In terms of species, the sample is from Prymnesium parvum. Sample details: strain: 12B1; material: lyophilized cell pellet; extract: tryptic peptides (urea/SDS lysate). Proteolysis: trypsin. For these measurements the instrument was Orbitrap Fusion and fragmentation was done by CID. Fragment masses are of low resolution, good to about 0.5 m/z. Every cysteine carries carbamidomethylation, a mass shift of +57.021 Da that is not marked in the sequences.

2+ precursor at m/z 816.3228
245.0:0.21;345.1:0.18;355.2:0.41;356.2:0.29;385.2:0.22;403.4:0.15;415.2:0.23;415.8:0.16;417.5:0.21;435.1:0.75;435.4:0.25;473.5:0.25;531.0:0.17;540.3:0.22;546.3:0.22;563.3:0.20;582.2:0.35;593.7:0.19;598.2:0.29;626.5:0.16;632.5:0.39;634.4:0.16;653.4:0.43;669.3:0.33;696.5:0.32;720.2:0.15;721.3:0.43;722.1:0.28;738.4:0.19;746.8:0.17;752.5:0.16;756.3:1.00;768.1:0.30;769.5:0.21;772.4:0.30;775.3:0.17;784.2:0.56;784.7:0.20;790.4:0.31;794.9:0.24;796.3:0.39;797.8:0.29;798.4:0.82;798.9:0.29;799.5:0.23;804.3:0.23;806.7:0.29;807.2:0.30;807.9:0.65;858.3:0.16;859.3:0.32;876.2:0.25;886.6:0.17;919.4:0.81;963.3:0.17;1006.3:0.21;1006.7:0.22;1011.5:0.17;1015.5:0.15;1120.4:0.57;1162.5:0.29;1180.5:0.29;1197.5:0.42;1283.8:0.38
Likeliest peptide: M(ox)NSYNSYSSM(ox)PYR
Confidence: confident, 99%
Other contenders: none
Modified residues: oxidation on M1 and oxidation on M10
Chemical formula: C68H98N18O25S2
Theoretical neutral mass: 1630.6392 Da
Precursor mass error: -5.0 ppm
Backbone bonds with an ion: 8 of 12
Organism: Prymnesium parvum
Neutral mass: 1630.631 Da
Residues whose order the peaks leave open: M1-S3, P11-R13
Explained peaks: {"b2-NH3": 245.0, "y3": 435.1, "y4": 582.2, "a5": 598.2, "y5": 669.3, "y6-H2O": 738.4, "y6": 756.3, "p-H2O++": 807.2, "b7-H2O": 858.3, "b7": 876.2, "y7": 919.4, "b8": 963.3, "y8": 1006.3, "y9": 1120.4, "b10-NH3": 1180.5, "b10": 1197.5, "y10": 1283.8}